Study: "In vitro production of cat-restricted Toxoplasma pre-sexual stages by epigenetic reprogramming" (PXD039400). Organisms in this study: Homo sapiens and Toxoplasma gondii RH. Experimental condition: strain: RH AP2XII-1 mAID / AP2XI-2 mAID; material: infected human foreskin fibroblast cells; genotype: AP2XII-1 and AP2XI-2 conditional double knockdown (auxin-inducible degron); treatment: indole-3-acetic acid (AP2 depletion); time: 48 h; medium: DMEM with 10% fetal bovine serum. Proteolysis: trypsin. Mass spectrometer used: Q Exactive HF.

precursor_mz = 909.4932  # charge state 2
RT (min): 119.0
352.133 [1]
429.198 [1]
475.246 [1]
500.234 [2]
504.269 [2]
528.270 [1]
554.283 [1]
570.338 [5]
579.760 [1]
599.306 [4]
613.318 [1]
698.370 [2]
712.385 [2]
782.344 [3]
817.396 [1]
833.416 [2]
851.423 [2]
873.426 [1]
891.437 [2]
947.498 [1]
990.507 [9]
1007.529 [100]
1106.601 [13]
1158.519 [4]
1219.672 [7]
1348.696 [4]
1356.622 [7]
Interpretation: VLADAELVPPNEPLANR
P(correct): 90%
Mass error: +1.9 ppm | Cleavages seen: 4 of 16 | Protein match: Putative transmembrane protein (BN1205_003750, B6KH38) | Protein's organism: Toxoplasma gondii | Neutral mass: 1816.972 Da
Peak labels:
* 429.198 = internal DAEL
* 504.269 = y9 2+
* 570.338 = y5
* 599.306 = b6
* 712.385 = b7
* 990.507 = y9-NH3
* 1007.529 = y9
* 1106.601 = y10
* 1219.672 = y11